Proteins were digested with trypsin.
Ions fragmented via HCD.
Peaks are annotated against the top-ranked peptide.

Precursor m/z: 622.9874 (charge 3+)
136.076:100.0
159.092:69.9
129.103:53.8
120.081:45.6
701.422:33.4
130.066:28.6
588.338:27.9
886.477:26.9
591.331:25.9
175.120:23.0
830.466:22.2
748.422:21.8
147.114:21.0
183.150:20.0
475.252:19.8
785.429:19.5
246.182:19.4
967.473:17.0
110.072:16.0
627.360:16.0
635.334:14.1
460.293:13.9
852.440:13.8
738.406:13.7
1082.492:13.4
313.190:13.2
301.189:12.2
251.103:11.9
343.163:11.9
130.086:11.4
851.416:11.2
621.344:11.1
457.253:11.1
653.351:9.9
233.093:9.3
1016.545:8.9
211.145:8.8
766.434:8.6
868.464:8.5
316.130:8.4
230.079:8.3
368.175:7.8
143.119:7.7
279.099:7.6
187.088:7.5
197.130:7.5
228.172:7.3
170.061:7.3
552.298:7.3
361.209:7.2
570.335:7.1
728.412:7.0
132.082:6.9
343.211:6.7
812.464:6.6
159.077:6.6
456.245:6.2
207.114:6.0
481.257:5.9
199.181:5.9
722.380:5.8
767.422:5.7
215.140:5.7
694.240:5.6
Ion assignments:
| m/z | ion |
|---|---|
| 129.103 | y1-H2O |
| 130.086 | y1-NH3 |
| 136.076 | imm Y |
| 147.114 | y1 |
| 159.092 | imm W |
| 211.145 | b2-NH3 |
| 228.172 | b2 |
| 246.182 | y2 |
| 343.163 | internal LND |
| 361.209 | y3 |
| 456.245 | internal LLND |
| 475.252 | y4 |
| 588.338 | y5 |
| 701.422 | y6 |
| 722.380 | b6 |
| 830.466 | y7 |
| 851.416 | b7 |
| 1016.545 | y8 |
Peptide candidates:
  VKETTYEWELLNDVK [99%]
Modified residues: none
Elemental formula: C85H131N19O28
Explained intensity: 44%
Bonds covered: 10 of 14
Measured neutral mass: 1865.940 Da
Residues the ladder does not order: V1-K2, E3-Y6